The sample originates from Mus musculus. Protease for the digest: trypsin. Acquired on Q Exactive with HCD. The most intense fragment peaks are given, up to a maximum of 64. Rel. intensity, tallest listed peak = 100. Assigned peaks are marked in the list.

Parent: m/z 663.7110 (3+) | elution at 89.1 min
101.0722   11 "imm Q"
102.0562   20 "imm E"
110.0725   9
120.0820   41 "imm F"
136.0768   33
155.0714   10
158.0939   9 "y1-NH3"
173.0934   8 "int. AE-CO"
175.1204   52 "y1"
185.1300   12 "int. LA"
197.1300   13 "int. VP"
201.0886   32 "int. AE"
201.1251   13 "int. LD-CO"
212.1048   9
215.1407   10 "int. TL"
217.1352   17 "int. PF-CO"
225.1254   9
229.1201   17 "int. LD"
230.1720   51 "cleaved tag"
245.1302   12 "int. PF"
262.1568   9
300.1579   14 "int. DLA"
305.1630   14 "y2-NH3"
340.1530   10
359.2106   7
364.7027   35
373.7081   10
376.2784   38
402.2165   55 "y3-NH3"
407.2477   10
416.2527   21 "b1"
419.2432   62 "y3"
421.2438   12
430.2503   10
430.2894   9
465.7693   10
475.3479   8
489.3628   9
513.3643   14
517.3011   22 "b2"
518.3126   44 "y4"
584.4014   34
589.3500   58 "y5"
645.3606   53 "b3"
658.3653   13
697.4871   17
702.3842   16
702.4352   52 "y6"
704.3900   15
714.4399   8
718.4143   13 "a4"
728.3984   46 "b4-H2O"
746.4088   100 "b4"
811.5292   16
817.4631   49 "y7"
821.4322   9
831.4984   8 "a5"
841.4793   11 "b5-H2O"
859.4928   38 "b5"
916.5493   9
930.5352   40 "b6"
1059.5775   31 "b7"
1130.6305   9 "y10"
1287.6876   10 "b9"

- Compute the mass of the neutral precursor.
  1988.111 Da, found by subtracting 1.00728 from the m/z and multiplying the difference by 3.

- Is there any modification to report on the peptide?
  Yes; a TMT 6/10/11-plex tag on the N-terminus.

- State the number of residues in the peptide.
  Residues: 15.

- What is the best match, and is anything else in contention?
  [+229.1629]-WTQTLAELDLAVPFR, probability 90%